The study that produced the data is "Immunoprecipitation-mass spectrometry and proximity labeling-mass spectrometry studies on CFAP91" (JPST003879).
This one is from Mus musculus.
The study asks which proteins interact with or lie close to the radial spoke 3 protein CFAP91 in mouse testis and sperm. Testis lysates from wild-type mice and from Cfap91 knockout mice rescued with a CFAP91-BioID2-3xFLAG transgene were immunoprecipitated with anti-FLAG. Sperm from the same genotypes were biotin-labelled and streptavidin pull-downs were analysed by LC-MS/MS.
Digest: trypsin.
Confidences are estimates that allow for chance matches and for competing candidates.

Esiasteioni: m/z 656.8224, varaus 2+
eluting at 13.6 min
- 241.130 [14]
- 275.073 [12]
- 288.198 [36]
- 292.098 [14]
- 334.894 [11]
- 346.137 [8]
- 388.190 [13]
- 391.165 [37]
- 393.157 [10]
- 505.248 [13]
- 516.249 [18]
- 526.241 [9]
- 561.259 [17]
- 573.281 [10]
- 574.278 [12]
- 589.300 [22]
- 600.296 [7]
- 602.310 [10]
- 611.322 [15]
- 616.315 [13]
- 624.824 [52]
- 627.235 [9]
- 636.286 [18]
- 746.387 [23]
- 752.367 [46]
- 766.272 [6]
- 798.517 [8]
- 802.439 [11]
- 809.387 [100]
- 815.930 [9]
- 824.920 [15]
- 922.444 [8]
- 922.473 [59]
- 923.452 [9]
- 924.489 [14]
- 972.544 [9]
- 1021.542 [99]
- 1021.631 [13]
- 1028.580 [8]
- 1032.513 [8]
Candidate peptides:
1. (cam)-SM(ox)VLGYWDIR, 85%
Mods: carbamidomethylation on the N-terminus and oxidation on M2
Chemical formula: C59H89N15O17S
Calculated monoisotopic mass: 1311.6282 Da
Matched intensity: 52%
Bond coverage: 6 of 9
From protein: Glutathione S-transferase Mu 5 (Gstm5, P48774)
Order not fixed by the main ion series: S1-M2, W7-D8, I9-R10
Fragment assignments:
- 241.130 [14] n/a
- 275.073 [12] n/a
- 288.198 [36] y2
- 292.098 [14] b2
- 334.894 [11] n/a
- 346.137 [8] n/a
- 388.190 [13] n/a
- 391.165 [37] b3
- 393.157 [10] n/a
- 505.248 [13] n/a
- 516.249 [18] n/a
- 526.241 [9] n/a
- 561.259 [17] b5
- 573.281 [10] n/a
- 574.278 [12] n/a
- 589.300 [22] y4
- 600.296 [7] n/a
- 602.310 [10] n/a
- 611.322 [15] n/a
- 616.315 [13] n/a
- 624.824 [52] n/a
- 627.235 [9] n/a
- 636.286 [18] n/a
- 746.387 [23] n/a
- 752.367 [46] y5
- 766.272 [6] n/a
- 798.517 [8] n/a
- 802.439 [11] n/a
- 809.387 [100] y6
- 815.930 [9] n/a
- 824.920 [15] n/a
- 922.444 [8] n/a
- 922.473 [59] y7
- 923.452 [9] n/a
- 924.489 [14] n/a
- 972.544 [9] n/a
- 1021.542 [99] y8
- 1021.631 [13] n/a
- 1028.580 [8] n/a
- 1032.513 [8] n/a